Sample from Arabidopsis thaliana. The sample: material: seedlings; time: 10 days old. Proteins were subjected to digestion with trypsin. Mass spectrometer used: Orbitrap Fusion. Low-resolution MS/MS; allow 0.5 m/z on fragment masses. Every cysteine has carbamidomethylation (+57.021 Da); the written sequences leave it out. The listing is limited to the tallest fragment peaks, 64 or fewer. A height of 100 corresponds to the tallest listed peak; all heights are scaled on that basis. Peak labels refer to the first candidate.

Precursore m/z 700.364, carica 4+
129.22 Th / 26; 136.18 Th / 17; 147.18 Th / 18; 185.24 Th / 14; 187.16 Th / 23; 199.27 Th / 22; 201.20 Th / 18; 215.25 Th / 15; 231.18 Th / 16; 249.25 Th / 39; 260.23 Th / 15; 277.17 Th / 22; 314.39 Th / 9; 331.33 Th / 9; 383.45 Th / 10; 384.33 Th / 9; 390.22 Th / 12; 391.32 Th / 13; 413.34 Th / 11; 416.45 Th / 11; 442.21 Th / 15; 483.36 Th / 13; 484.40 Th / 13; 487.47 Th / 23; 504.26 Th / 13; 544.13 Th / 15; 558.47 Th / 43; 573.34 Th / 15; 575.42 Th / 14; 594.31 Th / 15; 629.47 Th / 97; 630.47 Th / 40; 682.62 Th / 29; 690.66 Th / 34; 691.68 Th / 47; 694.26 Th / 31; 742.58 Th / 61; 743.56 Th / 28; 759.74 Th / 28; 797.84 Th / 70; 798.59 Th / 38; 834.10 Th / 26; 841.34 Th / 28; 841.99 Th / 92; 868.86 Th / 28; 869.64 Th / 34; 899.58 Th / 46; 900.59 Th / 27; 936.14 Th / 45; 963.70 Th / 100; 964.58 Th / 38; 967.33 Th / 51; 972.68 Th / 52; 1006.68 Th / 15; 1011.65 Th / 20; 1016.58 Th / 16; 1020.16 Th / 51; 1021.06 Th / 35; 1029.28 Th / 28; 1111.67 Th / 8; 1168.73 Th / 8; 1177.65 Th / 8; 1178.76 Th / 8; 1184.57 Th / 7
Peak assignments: {"147.18": "y1 +K", "260.23": "y2 +L", "416.45": "y4 +GV", "487.47": "y5 +A", "558.47": "y6 +A", "629.47": "y7 +A", "742.58": "y8 +L", "1111.67": "y11 +QQI", "1168.73": "y12 +G", "967.33": "y19^2", "797.84": "y23^3", "277.17": "b2 +EF", "972.68": "b17^2", "1029.28": "b18^2 +I", "129.22": "y1-H2O", "390.22": "b3-H2O", "504.26": "b4-H2O", "899.58": "b16-H2O^2", "1020.16": "b18-H2O^2", "249.25": "a2", "963.70": "b8 or b17-H2O^2", "630.47": "y7 13C", "743.56": "y8 13C"}
Hits:
* EFMNSEKPVASICHGQQILAAAGVLK [99%]
Modifications: only the fixed ones | Calculated mass: 2797.4255 Da | Share of listed intensity explained: 48% | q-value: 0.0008 | Measured neutral mass: 2797.427 Da | Residues whose order the peaks leave open: E1-F2, N4-K7, P8-H14, G23-V24